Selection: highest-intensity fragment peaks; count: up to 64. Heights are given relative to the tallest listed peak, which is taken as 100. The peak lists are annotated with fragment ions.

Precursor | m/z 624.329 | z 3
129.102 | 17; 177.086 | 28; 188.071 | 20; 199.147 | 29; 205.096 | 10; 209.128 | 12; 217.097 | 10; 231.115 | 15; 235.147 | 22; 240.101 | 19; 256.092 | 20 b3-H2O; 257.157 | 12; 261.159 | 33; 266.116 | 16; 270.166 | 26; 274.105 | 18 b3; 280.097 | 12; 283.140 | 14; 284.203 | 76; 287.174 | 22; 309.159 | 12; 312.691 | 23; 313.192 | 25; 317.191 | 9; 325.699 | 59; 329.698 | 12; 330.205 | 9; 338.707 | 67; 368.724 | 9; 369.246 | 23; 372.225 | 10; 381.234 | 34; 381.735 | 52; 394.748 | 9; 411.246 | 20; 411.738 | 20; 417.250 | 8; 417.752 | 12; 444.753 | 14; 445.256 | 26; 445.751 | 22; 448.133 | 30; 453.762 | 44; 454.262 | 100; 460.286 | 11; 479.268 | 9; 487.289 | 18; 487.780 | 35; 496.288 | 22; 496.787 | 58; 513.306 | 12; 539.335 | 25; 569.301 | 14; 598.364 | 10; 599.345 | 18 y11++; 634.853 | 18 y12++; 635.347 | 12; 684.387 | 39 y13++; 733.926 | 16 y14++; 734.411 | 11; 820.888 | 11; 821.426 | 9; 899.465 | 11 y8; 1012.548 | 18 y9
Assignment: GSEMVVAGKLQDRGPDVL
Confidence: high, 90%
Competing matches: none
Modified residues: none; Molecular formula: C79H135N23O27S; Explained intensity: 11%; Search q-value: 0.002; Organism: Homo sapiens; Neutral mass: 1869.965 Da; Residues whose order the peaks leave open: G1-E3, G8-K9, Q11-L18

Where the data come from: Sample from Homo sapiens. Sample conditions: material: blood serum; clinical group: healthy; extract: endogenous peptides (below 10 kDa ultrafiltrate, C18 desalted). No protease digestion was performed before the peptides were measured. Tandem mass spectra were obtained on Q Exactive HF.